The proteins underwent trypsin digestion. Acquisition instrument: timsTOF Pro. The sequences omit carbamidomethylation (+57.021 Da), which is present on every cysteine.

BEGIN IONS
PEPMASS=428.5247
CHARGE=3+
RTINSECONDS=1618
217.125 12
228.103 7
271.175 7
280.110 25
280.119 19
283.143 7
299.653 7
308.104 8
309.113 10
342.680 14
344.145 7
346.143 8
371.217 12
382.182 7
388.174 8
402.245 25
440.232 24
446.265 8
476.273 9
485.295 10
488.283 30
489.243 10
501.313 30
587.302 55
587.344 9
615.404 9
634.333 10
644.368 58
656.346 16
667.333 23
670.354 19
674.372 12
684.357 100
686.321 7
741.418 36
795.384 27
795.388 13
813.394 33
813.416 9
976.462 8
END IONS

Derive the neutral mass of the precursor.
Take the m/z, subtract 1.00728, multiply what remains by 3, and you get 1282.552 Da.

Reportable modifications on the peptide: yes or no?
No, none.

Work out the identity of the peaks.
m/z 440.232: y3 +HQR
m/z 587.302: y4 +F
m/z 684.357: y5 +P
m/z 342.680: y5++
m/z 813.394: y6 +E
m/z 976.462: y7 +Y
m/z 308.104: b2 +CF
m/z 667.333: y5-NH3
m/z 795.388: y6-H2O
m/z 280.110: a2
m/z 382.182: int(PFH)

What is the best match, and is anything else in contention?
CFYEPFHQR
Posterior probability: 99%

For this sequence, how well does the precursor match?
The error is -2.4 ppm relative to the theoretical m/z of 428.5257.

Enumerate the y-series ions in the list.
y3, y4, y5, y6 and y7.

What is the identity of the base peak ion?
The ion observed at m/z 684.357 is y5. It represents the last 5 residues (PFHQR), charge 1+.

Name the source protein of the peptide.
Replicative DNA helicase (CCNA_01737, A0A0H3C7A8), residues 56 to 64.